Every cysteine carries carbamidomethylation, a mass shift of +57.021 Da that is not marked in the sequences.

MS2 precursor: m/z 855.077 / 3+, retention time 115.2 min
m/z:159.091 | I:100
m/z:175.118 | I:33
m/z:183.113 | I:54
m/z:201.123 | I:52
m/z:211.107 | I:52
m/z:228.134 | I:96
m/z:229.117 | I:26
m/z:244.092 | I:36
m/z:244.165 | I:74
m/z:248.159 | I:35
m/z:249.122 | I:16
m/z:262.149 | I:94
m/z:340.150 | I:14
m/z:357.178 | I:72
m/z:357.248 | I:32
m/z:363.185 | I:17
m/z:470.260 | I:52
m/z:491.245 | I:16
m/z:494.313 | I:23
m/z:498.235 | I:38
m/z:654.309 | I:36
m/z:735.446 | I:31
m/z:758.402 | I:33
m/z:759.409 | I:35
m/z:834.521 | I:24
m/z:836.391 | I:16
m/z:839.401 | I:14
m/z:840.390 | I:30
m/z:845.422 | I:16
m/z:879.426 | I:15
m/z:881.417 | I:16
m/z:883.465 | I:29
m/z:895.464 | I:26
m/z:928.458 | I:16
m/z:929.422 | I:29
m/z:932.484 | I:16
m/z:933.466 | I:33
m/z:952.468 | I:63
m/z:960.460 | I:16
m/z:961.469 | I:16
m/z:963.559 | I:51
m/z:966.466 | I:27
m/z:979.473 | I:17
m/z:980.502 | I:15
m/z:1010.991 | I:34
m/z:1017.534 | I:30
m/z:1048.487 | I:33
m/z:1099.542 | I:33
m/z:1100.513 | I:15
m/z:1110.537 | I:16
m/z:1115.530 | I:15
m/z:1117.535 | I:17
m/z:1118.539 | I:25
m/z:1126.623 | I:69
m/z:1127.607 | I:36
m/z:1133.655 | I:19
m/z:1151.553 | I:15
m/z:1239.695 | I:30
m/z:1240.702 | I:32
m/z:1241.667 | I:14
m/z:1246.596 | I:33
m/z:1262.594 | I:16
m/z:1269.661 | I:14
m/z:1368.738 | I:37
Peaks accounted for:
* 244.165 = y2+
* 357.248 = y3+
* 494.313 = y4+
* 735.446 = y6+
* 834.521 = y7+
* 963.559 = y8+
* 1126.623 = y9+
* 1239.695 = y10+
* 1368.738 = y11+
* 758.402 = y12++
* 881.417 = y14++
* 960.460 = y16++
* 1010.991 = y17++
* 228.134 = b2+
* 357.178 = b3+
* 928.458 = y16-CH4SO++
* 211.107 = b2-NH3+
* 340.150 = b3-NH3+
* 470.260 = internal EVQL
* 159.091 = immonium W
* 1240.702 = y10+ iso1
Interpretation: LNEWTSADMM[+15.9949]ELYEVQLHLPK
Probability correct: 70%
Runners-up: LNEWTSADM[+15.9949]MELYEVQLHLPK - 25%
Protein match: Serpin B10 (SERPINB10, P48595) | Species: Homo sapiens | Precursor neutral mass: 2562.209 Da

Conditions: The origin of the sample is Homo sapiens. The sample: material: monocyte culture supernatant (secretome); method: SDS-PAGE in-gel digest, nanoLC-MS/MS Q Exactive HCD, label-free. Digested with trypsin. Fragmentation by HCD.